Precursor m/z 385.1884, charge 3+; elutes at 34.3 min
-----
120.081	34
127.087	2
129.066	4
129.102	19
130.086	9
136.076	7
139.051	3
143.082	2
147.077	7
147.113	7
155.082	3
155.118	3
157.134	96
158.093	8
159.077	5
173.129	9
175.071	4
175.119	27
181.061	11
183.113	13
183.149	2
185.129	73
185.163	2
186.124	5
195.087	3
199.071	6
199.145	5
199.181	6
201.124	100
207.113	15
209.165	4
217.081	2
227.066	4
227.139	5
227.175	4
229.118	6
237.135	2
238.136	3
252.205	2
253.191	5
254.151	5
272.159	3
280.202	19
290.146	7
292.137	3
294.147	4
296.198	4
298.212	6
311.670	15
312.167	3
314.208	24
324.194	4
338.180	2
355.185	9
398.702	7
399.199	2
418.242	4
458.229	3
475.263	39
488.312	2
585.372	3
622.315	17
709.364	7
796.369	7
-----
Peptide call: EDLSSFGKDR
Probability: 99%
Alternative assignments: -
Mods: none
Formula: C48H76N14O19
Calculated monoisotopic mass: 1152.5411 Da
Intensity explained: 23%
Bond coverage: 7 of 9
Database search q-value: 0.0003
Protein match: ABC transporter, periplasmic substrate-binding protein (TDE_0386, Q73QQ7)
Residues: 315-324
Measured neutral mass: 1152.543 Da
Identified fragments:
175.119: y1
290.146: y2
418.242: y3
475.263: y4
238.136: y4²⁺
311.670: y5²⁺
709.364: y6
355.185: y6²⁺
398.702: y7²⁺
158.093: y1-NH3
227.066: b2-H2O
217.081: a2
120.081: F immonium

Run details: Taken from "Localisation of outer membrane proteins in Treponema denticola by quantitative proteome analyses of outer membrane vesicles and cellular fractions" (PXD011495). Sample: Treponema denticola ATCC 35405. Sample details: strain: ATCC 35405. Proteolytic enzyme: trypsin. Fragmentation was carried out by HCD, with Q Exactive as the instrument.